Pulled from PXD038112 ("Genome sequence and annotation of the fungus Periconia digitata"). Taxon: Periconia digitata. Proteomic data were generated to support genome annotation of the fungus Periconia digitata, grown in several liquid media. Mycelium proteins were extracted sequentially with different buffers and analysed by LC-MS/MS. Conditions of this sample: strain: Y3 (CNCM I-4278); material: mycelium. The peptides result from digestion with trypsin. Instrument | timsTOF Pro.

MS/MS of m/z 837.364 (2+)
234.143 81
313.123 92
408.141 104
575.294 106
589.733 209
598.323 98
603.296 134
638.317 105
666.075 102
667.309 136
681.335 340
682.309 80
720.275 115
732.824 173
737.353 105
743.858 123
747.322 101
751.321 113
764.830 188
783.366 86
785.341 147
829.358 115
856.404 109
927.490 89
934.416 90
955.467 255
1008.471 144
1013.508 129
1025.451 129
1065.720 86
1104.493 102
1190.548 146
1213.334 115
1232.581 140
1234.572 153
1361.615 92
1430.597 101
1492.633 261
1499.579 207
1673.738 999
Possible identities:
* TAAKPEEEVGGYEMY (confidence 0.99)
Formula: C73H108N16O27S
Calculated mass: 1672.7291 Da
Backbone bonds with an ion: 8 of 14
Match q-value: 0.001
Precursor neutral mass: 1672.713 Da
Termini: one end was not made by the enzyme
Stretches of unproven order: T1-A2, K4-E6, G10-Y12
What each peak is: y2 at 313.123, y12 at 1430.597, y13²⁺ at 751.321, b6 at 598.323, b8 at 856.404, b9 at 955.467, b12 at 1232.581, b13 at 1361.615, b14 at 1492.633, precursor at 1673.738